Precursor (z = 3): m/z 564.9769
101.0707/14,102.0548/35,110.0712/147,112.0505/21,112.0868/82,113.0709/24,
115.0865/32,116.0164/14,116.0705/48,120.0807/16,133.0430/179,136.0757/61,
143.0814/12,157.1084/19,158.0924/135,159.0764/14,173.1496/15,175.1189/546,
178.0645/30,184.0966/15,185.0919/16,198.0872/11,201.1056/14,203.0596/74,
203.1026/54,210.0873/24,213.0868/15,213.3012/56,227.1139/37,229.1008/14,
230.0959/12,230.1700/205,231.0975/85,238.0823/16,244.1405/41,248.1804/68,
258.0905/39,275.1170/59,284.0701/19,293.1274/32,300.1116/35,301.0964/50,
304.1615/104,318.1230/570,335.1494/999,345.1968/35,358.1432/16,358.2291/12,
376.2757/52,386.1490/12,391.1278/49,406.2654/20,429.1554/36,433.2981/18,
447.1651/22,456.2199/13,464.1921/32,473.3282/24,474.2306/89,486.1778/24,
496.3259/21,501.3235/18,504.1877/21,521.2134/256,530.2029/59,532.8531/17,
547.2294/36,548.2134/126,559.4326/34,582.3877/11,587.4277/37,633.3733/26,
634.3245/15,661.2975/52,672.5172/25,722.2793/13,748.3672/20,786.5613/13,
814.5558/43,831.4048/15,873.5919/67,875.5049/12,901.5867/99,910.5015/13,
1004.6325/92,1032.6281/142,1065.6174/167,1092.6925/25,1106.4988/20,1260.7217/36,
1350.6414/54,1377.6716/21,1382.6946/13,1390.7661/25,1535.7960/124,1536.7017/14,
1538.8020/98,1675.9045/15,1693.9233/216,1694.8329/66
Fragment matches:
y1 +R	175.1189
y2 +E	304.1615
y5 +PME	661.2975
y9	1106.4988
b1 +[TMT6plex]-K[TMT6plex]	587.4277
b3 +LN	814.5558
b4 +S	901.5867
b5 +M	1032.6281
b7 +PM	1260.7217
y1-H2O	157.1084
y1-NH3	158.0924
a1	559.4326
a2	672.5172
a3	786.5613
a4	873.5919
a5	1004.6325
E immonium	102.0548
R-NH3 immonium	112.0868
whole tag	230.1700
Suggested sequence: [TMT6plex]-K[TMT6plex]LNSMPMEER, high, 99%
Modifications: a TMT 6/10/11-plex tag on the N-terminus and a TMT 6/10/11-plex tag on K1
Calculated monoisotopic mass: 1691.9104 Da
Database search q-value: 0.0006
Protein match: Protein SDA1 homolog (SDAD1, Q9NVU7)
Position in protein: 529-538
Organism: Homo sapiens
Measured neutral mass: 1691.909 Da
Order not shown by the fragments: L2-N3, P6-M7

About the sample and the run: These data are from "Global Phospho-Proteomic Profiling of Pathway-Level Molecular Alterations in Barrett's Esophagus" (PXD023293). In terms of species, the sample is from Homo sapiens. Recorded for this sample: material: esophageal biopsy; multiplexed: Barrett's esophagus, paired adjacent normal and non-Barrett's control biopsies. Peptides were produced with trypsin as the protease. The experiment used Q Exactive HF-X as its mass spectrometer. Multiply charged fragments may be listed at their singly charged m/z, since the data were charge-deconvoluted.